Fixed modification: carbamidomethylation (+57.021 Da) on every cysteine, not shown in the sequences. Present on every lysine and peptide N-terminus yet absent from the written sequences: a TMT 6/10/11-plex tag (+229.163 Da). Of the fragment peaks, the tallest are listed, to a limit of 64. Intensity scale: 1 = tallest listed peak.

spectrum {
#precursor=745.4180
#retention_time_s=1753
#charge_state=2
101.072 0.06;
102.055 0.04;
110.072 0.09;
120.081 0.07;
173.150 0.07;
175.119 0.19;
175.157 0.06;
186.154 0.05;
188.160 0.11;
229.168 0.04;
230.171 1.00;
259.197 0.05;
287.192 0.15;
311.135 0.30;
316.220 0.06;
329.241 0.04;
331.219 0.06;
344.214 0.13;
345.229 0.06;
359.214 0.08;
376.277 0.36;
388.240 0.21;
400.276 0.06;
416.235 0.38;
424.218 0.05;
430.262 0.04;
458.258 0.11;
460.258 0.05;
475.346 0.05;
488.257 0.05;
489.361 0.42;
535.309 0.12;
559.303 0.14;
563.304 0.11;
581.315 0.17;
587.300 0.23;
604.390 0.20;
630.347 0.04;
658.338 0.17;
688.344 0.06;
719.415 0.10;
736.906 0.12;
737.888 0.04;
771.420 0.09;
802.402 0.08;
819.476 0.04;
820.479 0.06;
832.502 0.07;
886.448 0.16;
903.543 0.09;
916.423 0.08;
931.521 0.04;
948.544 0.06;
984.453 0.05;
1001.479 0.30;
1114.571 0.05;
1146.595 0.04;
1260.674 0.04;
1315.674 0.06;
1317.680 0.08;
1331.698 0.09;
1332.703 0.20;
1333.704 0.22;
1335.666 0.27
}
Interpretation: NNEALDDLK
Confidence: confident, 99%
Modified residues: only the fixed ones
Molecular formula: C58[13C]8H110N14[15N]2O22
Precursor mass error: +1.7 ppm
Explained intensity: 49%
Backbone bonds with an ion: 8 of 8
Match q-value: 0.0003
Protein: Endoplasmic reticulum junction formation protein lunapark (LNPK, Q9C0E8)
Position in protein: 105-113
Taxon: Homo sapiens
Assignments:
- imm. E, 102.06
- whole tag, 230.17
- a1, 316.22
- b1, 344.21
- y1, 376.28
- a2, 430.26
- b2, 458.26
- y2, 489.36
- a3, 559.30
- b3, 587.30
- y3, 604.39
- a4, 630.35
- b4, 658.34
- y4, 719.42
- prec-17(2+), 736.91
- b5, 771.42
- y5, 832.50
- b6, 886.45
- y6, 903.54
- b7-17, 984.45
- b7, 1001.48
- b8, 1114.57

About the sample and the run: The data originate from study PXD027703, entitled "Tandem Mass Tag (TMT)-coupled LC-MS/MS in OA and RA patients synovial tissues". The analysed material came from Homo sapiens. Sample conditions: run type: fraction series; material: synovial tissue; mixed groups: rheumatoid arthritis pools and osteoarthritis pools; extract: high pH reversed-phase peptide fraction. Protein cleavage by trypsin. Peptides were fragmented with HCD and the spectra were recorded on Q Exactive.